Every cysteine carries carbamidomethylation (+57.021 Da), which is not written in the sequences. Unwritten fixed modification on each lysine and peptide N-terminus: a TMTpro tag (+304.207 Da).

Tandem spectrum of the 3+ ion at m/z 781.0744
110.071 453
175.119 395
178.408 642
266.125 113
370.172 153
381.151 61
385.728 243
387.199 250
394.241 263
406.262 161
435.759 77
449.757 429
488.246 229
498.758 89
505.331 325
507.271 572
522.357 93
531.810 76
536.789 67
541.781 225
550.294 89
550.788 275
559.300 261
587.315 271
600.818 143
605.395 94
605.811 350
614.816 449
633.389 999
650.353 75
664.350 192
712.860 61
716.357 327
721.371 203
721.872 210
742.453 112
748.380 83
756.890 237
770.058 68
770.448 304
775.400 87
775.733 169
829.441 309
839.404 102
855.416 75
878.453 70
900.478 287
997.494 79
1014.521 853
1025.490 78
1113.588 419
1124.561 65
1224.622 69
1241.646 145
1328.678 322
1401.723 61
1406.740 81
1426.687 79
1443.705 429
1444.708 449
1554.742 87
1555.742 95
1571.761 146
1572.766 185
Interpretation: TVQHQDSQVNALEVTPDR
P(correct): 99%
Also possible: none
Modified residues: only the fixed ones
Formula: C92[13C]7H162N28[15N]2O35
Precursor error: +0.8 ppm
Explained intensity: 84%
Cleavages seen: 16 of 17
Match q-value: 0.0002
Organism: Homo sapiens
Identified fragments: 175.119: y1, 387.199: y3, 488.246: y4, 587.315: y5, 716.357: y6, 829.441: y7, 900.478: y8, 1014.521: y9, 1113.588: y10, 1241.646: y11, 1328.678: y12, 1443.705: y13, 1571.761: y14, 406.262: b1, 505.331: b2, 633.389: b3, 770.448: b4, 385.728: b4^2+, 449.757: b5^2+, 507.271: b6^2+, 550.788: b7^2+, 614.816: b8^2+, 664.350: b9^2+, 721.371: b10^2+, 756.890: b11^2+, 370.172: y3-17, 997.494: y9-17, 1224.622: y11-17, 1426.687: y13-17, 1554.742: y14-17, 498.758: b6-17^2+, 541.781: b7-18^2+, 605.811: b8-18^2+, 712.860: b10-17^2+, 748.380: b11-17^2+, 605.395: a3, 742.453: a4, 775.400: prec-17^3+, 266.125: internal QH, 381.151: internal HQD, 110.071: immonium H, 721.872: b10^2+ 13C, 775.733: prec-17^3+ 13C, 1444.708: y13 13C, 1555.742: y14-17 13C, 1572.766: y14 13C

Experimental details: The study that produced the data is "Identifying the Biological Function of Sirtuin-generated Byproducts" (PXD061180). Sample origin: Homo sapiens. Recorded for this sample: strain: HCT116; material: cell lysate; extract: soluble fraction after 48-58 °C heat gradient; multiplexed treatments: water control, O-acetyl-ADP-ribose, ADP-ribose, nicotinamide, NAD, AMP (1 mM each). Digest: trypsin. Fragmentation was carried out by HCD, with Orbitrap Fusion Lumos as the instrument.